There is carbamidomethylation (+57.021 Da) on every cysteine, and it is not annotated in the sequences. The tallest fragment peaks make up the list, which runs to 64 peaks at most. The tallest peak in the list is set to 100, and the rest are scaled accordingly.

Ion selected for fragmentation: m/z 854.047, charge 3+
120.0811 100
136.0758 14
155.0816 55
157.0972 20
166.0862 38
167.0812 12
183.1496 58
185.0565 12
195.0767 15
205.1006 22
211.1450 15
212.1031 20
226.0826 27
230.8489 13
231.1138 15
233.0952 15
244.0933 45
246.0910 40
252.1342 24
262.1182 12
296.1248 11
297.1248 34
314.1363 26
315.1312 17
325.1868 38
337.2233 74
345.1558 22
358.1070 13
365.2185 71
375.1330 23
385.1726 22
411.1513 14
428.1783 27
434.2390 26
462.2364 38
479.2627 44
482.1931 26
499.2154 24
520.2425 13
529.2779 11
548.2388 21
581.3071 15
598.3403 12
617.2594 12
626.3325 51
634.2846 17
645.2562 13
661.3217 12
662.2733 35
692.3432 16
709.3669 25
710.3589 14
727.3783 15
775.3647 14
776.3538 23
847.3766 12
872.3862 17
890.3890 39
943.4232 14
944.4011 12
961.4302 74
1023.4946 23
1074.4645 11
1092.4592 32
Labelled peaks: 166.0862 [y1 +F]; 297.1248 [y2 +M]; 1023.4946 [y9]; 212.1031 [b2 +NP]; 428.1783 [b4 +TD]; 499.2154 [b5 +A]; 662.2733 [b6 +Y]; 775.3647 [b7 +L]; 890.3890 [b8 +D]; 961.4302 [b9 +A]; 1092.4592 [b10 +M]; 195.0767 [b2-NH3]; 296.1248 [b3-NH3]; 411.1513 [b4-NH3]; 482.1931 [b5-NH3]; 645.2562 [b6-NH3]; 872.3862 [b8-H2O]; 943.4232 [b9-H2O]; 944.4011 [b9-NH3]; 1074.4645 [b10-H2O]; 634.2846 [a6]; 252.1342 [internal PGP]; 314.1363 [internal PTD]; 315.1312 [internal NEA]; 325.1868 [internal PIN]; 365.2185 [internal PGPI]; 375.1330 [internal MNE]; 385.1726 [internal PTDA]; 479.2627 [internal PGPIN]; 548.2388 [internal PTDAY]; 626.3325 [internal PGPINF]; 661.3217 [internal PTDAYL]; 120.0811 [imm. F]; 136.0758 [imm. Y]
Peptide call: NPTDAYLDAMMNEAPGPINFTMF (99%)
PTMs: none; Monoisotopic mass: 2559.1120 Da; Share of listed intensity explained: 58%; Bonds covered: 11 of 22; From protein: Myosin regulatory light chain 12B (MYL12B, O14950); Protein positions: 64-86; Measured neutral mass: 2559.119 Da; Termini: one end was not made by the enzyme

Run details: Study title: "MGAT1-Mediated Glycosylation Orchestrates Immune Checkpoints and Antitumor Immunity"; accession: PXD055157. Source organism: Homo sapiens. The study examines how the glycosyltransferase MGAT1 controls CD73 glycosylation, dimerization and membrane translocation, driving immune evasion in triple-negative breast cancer. For the proteomics, Flag-tagged MGAT1 and its binding partners were immunopurified from MDA-MB-468 cells, with wild-type cells as the control, and identified by LC-MS/MS. The sample: strain: MDA-MB-468; material: cell lysate; extract: anti-Flag immunopurification, on-bead digest. enzyme=trypsin. Spectra were recorded on Q Exactive Plus using HCD fragmentation.